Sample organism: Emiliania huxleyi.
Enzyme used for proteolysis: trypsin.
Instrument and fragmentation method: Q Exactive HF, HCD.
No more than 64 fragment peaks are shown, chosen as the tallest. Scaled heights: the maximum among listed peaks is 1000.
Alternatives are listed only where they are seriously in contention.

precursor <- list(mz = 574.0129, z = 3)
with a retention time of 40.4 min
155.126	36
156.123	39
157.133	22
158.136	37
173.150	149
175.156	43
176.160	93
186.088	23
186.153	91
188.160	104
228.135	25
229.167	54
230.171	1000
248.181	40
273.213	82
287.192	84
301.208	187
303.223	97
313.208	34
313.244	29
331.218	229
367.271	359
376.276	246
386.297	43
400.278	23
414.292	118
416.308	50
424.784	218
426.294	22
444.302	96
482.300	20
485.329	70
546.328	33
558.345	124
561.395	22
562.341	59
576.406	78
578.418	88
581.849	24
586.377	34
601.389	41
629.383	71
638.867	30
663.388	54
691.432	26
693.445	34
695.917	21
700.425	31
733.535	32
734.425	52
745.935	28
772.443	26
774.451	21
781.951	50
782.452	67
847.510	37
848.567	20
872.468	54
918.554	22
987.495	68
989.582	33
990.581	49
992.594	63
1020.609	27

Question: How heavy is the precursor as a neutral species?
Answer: Multiplying (m/z − 1.00728) by 3 gives a neutral mass of 1719.017 Da.

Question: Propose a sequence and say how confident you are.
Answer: (+229.16)-TINAAGDDK(+229.16)K(+229.16), probability 99%

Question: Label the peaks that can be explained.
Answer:
230.171: cleaved tag
303.223: a1
331.218: b1
367.271: y2 2+
376.276: y1
416.308: a2
424.784: y3 2+
426.294: b2-H2O
444.302: b2
482.300: y4 2+
546.328: y6 2+
558.345: b3
581.849: y7 2+
601.389: a4
629.383: b4
638.867: y8 2+
700.425: b5
733.535: y2
848.567: y3
872.468: b7
987.495: b8
1020.609: y5

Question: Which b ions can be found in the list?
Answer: b1, b2, b3, b4, b5, b7 and b8.

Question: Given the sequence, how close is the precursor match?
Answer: A theoretical m/z of 574.0118 puts the error at +1.9 ppm.

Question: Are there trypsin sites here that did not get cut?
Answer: 1, located after K9.